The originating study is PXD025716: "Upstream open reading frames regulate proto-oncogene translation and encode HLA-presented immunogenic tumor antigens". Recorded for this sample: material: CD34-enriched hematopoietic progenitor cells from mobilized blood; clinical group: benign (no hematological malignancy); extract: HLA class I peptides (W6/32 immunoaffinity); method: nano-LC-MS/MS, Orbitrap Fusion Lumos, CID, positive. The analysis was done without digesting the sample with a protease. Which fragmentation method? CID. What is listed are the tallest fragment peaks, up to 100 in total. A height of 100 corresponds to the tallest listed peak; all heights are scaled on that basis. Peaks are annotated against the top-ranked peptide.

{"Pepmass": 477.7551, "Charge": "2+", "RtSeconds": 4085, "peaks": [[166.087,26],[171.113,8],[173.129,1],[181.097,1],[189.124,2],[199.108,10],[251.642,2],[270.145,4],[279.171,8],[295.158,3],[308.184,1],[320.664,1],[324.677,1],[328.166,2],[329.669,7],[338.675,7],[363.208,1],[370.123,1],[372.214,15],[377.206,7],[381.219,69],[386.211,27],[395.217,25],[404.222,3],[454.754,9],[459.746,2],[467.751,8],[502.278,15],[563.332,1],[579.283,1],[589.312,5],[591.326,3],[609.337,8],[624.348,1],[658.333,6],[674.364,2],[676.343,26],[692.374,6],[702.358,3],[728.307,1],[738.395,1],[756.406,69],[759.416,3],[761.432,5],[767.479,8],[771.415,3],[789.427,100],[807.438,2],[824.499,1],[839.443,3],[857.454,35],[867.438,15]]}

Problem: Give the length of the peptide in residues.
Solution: Its length is 8 residues.

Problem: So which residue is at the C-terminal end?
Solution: Phenylalanine (F).

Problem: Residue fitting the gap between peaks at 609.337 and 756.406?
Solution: Gap: 147.069 | Match: phenylalanine (F) | Residue mass: 147.068

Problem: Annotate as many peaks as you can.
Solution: y1 (166.087), a2 (171.113), b2-H2O (181.097), b2 (199.108), b4(2+) (251.642), y2 (279.171), b5(2+) (295.158), b3-H2O (328.166), b6-H2O(2+) (329.669), b6(2+) (338.675), b7-H2O(2+) (386.211), b7(2+) (395.217), b4 (502.278), b5 (589.312), y5-H2O (591.326), y5 (609.337), b6-H2O (658.333), b6 (676.343), y6-H2O (738.395), y6 (756.406), a7 (761.432), b7-H2O (771.415), b7 (789.427), y7-H2O (839.443), y7 (857.454)

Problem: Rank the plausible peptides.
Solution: PTFRSSLF - secure

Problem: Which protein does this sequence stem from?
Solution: Platelet glycoprotein Ib alpha chain (GP1BA, P07359), residues 603 to 610.

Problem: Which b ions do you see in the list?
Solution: b2, b4, b5, b6 and b7.